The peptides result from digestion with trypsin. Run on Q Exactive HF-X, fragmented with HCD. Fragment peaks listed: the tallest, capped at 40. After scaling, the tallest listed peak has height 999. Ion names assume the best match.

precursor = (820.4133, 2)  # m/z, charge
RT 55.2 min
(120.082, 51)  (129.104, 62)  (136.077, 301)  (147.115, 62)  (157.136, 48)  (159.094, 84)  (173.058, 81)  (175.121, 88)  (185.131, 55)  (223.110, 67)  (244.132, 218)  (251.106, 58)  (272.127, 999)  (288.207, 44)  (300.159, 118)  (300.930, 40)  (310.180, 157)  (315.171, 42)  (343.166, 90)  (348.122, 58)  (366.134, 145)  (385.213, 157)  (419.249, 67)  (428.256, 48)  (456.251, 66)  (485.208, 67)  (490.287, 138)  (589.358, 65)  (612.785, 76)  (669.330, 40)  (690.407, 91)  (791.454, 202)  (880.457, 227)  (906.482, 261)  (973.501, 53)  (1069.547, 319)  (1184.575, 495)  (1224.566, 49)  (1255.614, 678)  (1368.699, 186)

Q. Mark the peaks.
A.
| m/z | ion |
|---|---|
| 175.121 | y1 |
| 288.207 | y2 |
| 419.249 | y3 |
| 490.287 | y4 |
| 589.358 | y5 |
| 690.407 | y6 |
| 791.454 | y7 |
| 906.482 | y8 |
| 1069.547 | y9 |
| 1184.575 | y10 |
| 1255.614 | y11 |
| 1368.699 | y12 |
| 173.058 | b2 |
| 272.127 | b3 |
| 385.213 | b4 |
| 456.251 | b5 |
| 244.132 | a3 |
| 428.256 | a5 |
| 157.136 | int(IA-CO) |
| 185.131 | int(IA) |
| 300.159 | int(IAD) |
| 136.077 | immonium Y |

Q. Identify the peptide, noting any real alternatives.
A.
  DGVIADYDTTVAMIR: secure, 99%

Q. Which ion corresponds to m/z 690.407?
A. The annotation at m/z 690.407 is y6, which stands for the last 6 residues (TVAMIR), charge 1+.

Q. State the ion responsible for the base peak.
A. m/z 272.127: b3, the first 3 residues (DGV), charge 1+.

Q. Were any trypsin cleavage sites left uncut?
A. None were missed.

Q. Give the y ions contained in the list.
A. y1, y2, y3, y4, y5, y6, y7, y8, y9, y10, y11 and y12.